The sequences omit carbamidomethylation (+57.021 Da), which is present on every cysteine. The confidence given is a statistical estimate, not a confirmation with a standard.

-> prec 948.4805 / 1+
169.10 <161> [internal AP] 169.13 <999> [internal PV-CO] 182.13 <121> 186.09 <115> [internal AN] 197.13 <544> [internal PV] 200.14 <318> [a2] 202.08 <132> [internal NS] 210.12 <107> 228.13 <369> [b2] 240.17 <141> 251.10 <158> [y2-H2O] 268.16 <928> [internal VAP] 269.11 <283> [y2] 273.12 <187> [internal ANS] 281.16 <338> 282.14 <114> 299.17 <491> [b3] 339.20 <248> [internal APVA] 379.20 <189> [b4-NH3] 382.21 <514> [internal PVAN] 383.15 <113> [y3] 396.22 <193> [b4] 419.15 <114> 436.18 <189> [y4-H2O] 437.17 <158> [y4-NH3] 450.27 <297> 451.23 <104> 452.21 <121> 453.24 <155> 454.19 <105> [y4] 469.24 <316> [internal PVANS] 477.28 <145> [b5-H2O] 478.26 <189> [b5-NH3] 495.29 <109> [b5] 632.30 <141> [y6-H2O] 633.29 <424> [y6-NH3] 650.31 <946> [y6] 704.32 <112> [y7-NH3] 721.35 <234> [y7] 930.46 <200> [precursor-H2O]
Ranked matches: {"QVAPVANSY": "99%"}
Modified residues: none | Molecular formula: C42H65N11O14 | Theoretical neutral mass: 947.4712 Da | Matched intensity: 85% | Observed mass: 947.473 Da

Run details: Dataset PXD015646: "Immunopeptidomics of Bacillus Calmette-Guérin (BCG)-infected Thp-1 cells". Conditions of this sample: organism: Homo sapiens infected with Mycobacterium bovis BCG; strain: THP-1; material: macrophage-like cells (PMA-differentiated); treatment: infection with BCG-GFP; extract: HLA class I-bound peptides (W6/32 immunoprecipitation); fraction: pooled odd HPLC fractions. The peptides went into the measurement without being digested by a protease. Spectra from Orbitrap Fusion Lumos.